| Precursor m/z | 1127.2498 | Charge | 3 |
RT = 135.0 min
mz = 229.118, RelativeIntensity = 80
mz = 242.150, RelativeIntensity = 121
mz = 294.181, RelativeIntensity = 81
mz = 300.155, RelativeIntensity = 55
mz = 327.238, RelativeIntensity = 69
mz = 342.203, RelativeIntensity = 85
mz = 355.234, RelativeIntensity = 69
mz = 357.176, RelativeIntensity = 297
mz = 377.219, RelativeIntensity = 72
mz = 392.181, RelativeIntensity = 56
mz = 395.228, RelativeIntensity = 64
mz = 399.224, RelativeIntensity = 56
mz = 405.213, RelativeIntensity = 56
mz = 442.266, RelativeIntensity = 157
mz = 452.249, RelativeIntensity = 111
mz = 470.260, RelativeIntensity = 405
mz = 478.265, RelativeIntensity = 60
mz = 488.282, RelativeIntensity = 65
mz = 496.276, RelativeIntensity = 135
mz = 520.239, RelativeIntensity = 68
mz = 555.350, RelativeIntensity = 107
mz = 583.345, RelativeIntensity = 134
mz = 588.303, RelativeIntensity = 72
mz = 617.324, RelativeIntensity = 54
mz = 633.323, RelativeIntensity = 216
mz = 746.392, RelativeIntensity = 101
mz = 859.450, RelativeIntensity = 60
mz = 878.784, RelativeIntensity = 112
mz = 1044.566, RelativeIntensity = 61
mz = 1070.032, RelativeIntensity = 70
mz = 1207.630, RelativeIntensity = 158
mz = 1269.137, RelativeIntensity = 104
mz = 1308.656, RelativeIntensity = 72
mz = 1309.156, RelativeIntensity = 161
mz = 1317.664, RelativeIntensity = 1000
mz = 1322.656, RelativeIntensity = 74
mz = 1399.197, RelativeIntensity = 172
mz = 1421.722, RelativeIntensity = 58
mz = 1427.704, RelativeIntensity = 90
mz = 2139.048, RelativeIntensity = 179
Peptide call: IDIAGIYPPVTTPFTATAEVDYGKLEENLNK (0.90)
Modifications: none
Chemical formula: C154H239N35O50
Theoretical neutral mass: 3378.7235 Da
Mass error: +1.2 ppm
Matched intensity: 63%
Bond coverage: 13 of 30
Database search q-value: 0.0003
From protein: 4-hydroxy-2-oxoglutarate aldolase, mitochondrial (Hoga1, A6JHA2)
Location: 27-57
Protein's organism: Rattus norvegicus
Residues whose order the peaks leave open: I1-D2, A4-G5, Y7-P8, P9-T12, P13-E19, G23-K24, L25-E26, N28-K31
Identified fragments:
mz = 229.118, RelativeIntensity = 80, assignment = b2
mz = 242.150, RelativeIntensity = 121, assignment = int(IAG)
mz = 294.181, RelativeIntensity = 81, assignment = int(PPV)
mz = 300.155, RelativeIntensity = 55, assignment = int(DIA)
mz = 327.238, RelativeIntensity = 69, assignment = ?
mz = 342.203, RelativeIntensity = 85, assignment = b3
mz = 355.234, RelativeIntensity = 69, assignment = int(IAGI)
mz = 357.176, RelativeIntensity = 297, assignment = int(ENL)
mz = 377.219, RelativeIntensity = 72, assignment = ?
mz = 392.181, RelativeIntensity = 56, assignment = ?
mz = 395.228, RelativeIntensity = 64, assignment = b4-H2O
mz = 399.224, RelativeIntensity = 56, assignment = int(PVTT)
mz = 405.213, RelativeIntensity = 56, assignment = int(AGIY)
mz = 442.266, RelativeIntensity = 157, assignment = a5
mz = 452.249, RelativeIntensity = 111, assignment = b5-H2O
mz = 470.260, RelativeIntensity = 405, assignment = b5
mz = 478.265, RelativeIntensity = 60, assignment = ?
mz = 488.282, RelativeIntensity = 65, assignment = y4
mz = 496.276, RelativeIntensity = 135, assignment = int(PPVTT)
mz = 520.239, RelativeIntensity = 68, assignment = ?
mz = 555.350, RelativeIntensity = 107, assignment = a6
mz = 583.345, RelativeIntensity = 134, assignment = b6
mz = 588.303, RelativeIntensity = 72, assignment = ?
mz = 617.324, RelativeIntensity = 54, assignment = y5
mz = 633.323, RelativeIntensity = 216, assignment = ?
mz = 746.392, RelativeIntensity = 101, assignment = ?
mz = 859.450, RelativeIntensity = 60, assignment = y7
mz = 878.784, RelativeIntensity = 112, assignment = ?
mz = 1044.566, RelativeIntensity = 61, assignment = y9
mz = 1070.032, RelativeIntensity = 70, assignment = y19^2+
mz = 1207.630, RelativeIntensity = 158, assignment = y10
mz = 1269.137, RelativeIntensity = 104, assignment = y23^2+
mz = 1308.656, RelativeIntensity = 72, assignment = y24-H2O^2+
mz = 1309.156, RelativeIntensity = 161, assignment = y24-H2O^2+ 13C
mz = 1317.664, RelativeIntensity = 1000, assignment = ?
mz = 1322.656, RelativeIntensity = 74, assignment = y11
mz = 1399.197, RelativeIntensity = 172, assignment = y25^2+
mz = 1421.722, RelativeIntensity = 58, assignment = y12
mz = 1427.704, RelativeIntensity = 90, assignment = ?
mz = 2139.048, RelativeIntensity = 179, assignment = y19

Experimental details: Source organism: Rattus norvegicus. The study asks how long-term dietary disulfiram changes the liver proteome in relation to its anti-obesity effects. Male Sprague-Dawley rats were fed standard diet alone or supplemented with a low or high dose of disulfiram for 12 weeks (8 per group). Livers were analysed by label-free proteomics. Sample conditions: strain: Sprague-Dawley; material: liver; treatment: disulfiram; dose: 100 mg/kg body weight; medium: standard diet; time: 12 weeks. Peptides were generated by digestion with trypsin. Fragmentation: HCD; instrument: Q Exactive.